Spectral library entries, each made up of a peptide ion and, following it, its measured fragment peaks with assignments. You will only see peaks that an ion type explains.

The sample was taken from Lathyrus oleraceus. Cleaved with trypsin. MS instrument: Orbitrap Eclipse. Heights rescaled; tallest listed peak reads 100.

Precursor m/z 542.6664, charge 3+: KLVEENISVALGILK
129.102: 20 "y1-H2O"
130.086: 6 "y1-NH3"
147.113: 11 "y1"
159.113: 20 "int(SV-CO)"
187.107: 6 "int(SV)"
201.123: 8 "int(IS)"
242.150: 10 "int(ALG)"
242.186: 8 "b2"
258.145: 6 "int(SVA)"
260.197: 25 "y2"
284.197: 8 "int(VAL)"
341.217: 6 "int(VALG)"
341.256: 12 "b3"
355.234: 15 "int(ALGI)"
373.282: 6 "y3"
430.303: 36 "y4"
448.248: 10 "b8-H2O(2+)"
448.744: 6 "b8-NH3(2+)"
457.254: 8 "b8(2+)"
470.297: 9 "b4"
581.329: 6 "b5-H2O"
599.339: 19 "b5"
614.423: 100 "y6"
695.371: 8 "b6-H2O"
696.356: 44 "b6-NH3"
713.380: 78 "b6"
713.495: 51 "y7"
798.469: 6 "a7"
800.523: 94 "y8"
826.465: 29 "b7"
895.486: 22 "b8-H2O"
913.497: 12 "b8"
Match confidence: secure

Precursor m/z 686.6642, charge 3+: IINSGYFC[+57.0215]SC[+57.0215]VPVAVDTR
120.080: 6 "immonium F"
133.042: 6 "immonium C(cam)"
136.075: 2 "immonium Y"
169.133: 10 "int(VP-CO)"
175.119: 2 "y1"
197.128: 5 "int(VP)"
199.180: 9 "a2"
227.175: 3 "b2"
268.165: 4 "int(PVA)"
276.166: 31 "y2"
308.108: 2 "int(FC[+57.0215])"
341.218: 2 "b3"
379.214: 11 "y7(2+)"
391.193: 3 "y3"
422.166: 3 "int(NSGY)"
482.260: 3 "int(PVAVD)"
490.258: 3 "y4"
561.299: 20 "y5"
631.310: 3 "b6-NH3"
648.334: 9 "b6"
660.367: 9 "y6"
739.404: 2 "y7-H2O"
740.395: 2 "y7-NH3"
757.419: 100 "y7"
778.380: 4 "b7-NH3"
795.403: 5 "b7"
856.484: 5 "y8"
938.405: 2 "b8-NH3"
955.432: 2 "b8"
1016.517: 3 "y9"
1103.544: 3 "y10"
Match confidence: secure

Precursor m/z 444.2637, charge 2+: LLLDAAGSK
84.081: 6 "immonium K-NH3"
86.096: 96 "immonium L/I"
129.102: 10 "y1-H2O"
130.086: 4 "y1-NH3"
147.113: 8 "y1"
199.180: 89 "a2"
201.124: 3 "int(LD-CO)"
216.134: 3 "y2-H2O"
227.175: 21 "b2"
229.118: 5 "int(LD)"
234.145: 10 "y2"
258.108: 3 "int(DAA)"
287.135: 3 "int(AAGS)"
291.166: 24 "y3"
300.155: 8 "int(LDA)"
315.130: 4 "int(DAAG)"
362.202: 17 "y4"
371.192: 3 "int(LDAA)"
433.241: 34 "y5"
548.267: 38 "y6"
643.340: 6 "y7-H2O"
661.351: 100 "y7"
774.434: 23 "y8"
Match confidence: secure

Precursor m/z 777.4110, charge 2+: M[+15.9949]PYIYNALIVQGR
136.075: 18 "immonium Y"
175.119: 7 "y1"
181.097: 11 "b2-CH4SO"
245.095: 19 "b2"
261.124: 8 "int(PY)"
344.160: 14 "b3-CH4SO"
360.199: 9 "y3"
390.149: 7 "b3-H2O"
408.159: 25 "b3"
459.267: 17 "y4"
493.248: 8 "a4"
521.240: 8 "b4"
572.351: 16 "y5"
685.436: 20 "y6"
745.411: 33 "parent-CH4SO(2+)"
756.472: 20 "y7"
768.405: 18 "parent-H2O(2+)"
870.513: 54 "y8"
1033.578: 100 "y9"
1146.663: 52 "y10"
1309.727: 18 "y11"
1406.779: 6 "y12"
Match confidence: secure